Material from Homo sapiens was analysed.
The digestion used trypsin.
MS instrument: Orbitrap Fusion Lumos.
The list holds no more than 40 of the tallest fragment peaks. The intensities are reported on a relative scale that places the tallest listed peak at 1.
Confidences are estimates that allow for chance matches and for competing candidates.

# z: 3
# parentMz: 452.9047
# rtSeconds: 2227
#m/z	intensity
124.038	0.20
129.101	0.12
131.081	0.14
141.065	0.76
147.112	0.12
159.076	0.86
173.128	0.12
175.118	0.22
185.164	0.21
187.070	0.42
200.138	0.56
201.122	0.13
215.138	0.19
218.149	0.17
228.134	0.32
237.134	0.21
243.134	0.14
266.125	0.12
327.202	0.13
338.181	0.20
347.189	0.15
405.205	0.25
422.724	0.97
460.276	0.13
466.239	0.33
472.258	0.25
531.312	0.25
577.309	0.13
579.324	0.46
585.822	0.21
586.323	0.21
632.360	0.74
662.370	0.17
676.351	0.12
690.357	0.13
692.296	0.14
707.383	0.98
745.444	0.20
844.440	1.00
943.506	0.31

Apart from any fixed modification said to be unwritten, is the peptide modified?
None.

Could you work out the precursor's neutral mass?
Multiplying (m/z − 1.00728) by 3 gives a neutral mass of 1355.692 Da.

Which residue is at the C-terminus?
It is arginine (R).

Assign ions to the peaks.
844.440 y6
707.383 y5
422.724 y6(2+)
159.076 a2
200.138 internal NL-28
579.324 y4
187.070 b2
466.239 y3
228.134 internal NL
943.506 y7
472.258 y7(2+)
175.118 y1
586.323 y9(2+)+i
237.134 internal VH
585.822 y9(2+)
338.181 y2
577.309 y9-17(2+)
690.357 y5-17
327.202 internal NLV
266.125 internal HQ

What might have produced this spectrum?
GENLVHQIQYR
Confidence: confident, 99%
Further peaks fit a co-eluting peptide: ASITALEAK/2 at m/z 452.26, with y1 147.112, y2 218.149, y3 347.189, y4 460.276, y5 531.312, y6 632.360, y7 745.444